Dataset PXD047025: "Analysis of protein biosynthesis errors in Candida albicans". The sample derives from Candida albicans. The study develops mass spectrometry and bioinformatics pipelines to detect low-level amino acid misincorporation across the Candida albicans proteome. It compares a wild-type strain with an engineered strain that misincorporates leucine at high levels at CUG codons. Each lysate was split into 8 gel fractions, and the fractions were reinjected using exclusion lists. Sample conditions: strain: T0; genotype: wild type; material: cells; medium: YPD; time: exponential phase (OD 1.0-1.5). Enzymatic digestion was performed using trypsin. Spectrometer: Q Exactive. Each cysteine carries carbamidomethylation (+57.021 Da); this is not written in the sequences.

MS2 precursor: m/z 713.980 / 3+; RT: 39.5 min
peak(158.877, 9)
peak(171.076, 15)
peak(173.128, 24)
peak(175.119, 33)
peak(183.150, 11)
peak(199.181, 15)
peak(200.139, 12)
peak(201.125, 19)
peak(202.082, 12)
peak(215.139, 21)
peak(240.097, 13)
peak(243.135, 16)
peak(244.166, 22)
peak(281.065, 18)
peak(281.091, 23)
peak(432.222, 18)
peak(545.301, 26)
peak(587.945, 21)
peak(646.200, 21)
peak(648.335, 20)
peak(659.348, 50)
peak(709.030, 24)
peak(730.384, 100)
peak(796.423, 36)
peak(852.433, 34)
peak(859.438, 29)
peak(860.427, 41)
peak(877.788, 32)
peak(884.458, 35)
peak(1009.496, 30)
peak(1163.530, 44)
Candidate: GHSGNDGNEEADNLANLAADR
P(correct): 90%
Mods: none
Chemical formula: C83H130N30O37
Explained intensity: 27%
Bonds covered: 5 of 20
Source protein: Ribonuclease H (RNH1, Q5ABY8)
Protein positions: 199-219
Taxon: Candida albicans
Precursor neutral mass: 2138.918 Da
Order not shown by the fragments: G1-L14, A18-D20
Fragment annotation:
y_1: 175.119
y_4: 432.222
y_5: 545.301
y_6: 659.348
y_7: 730.384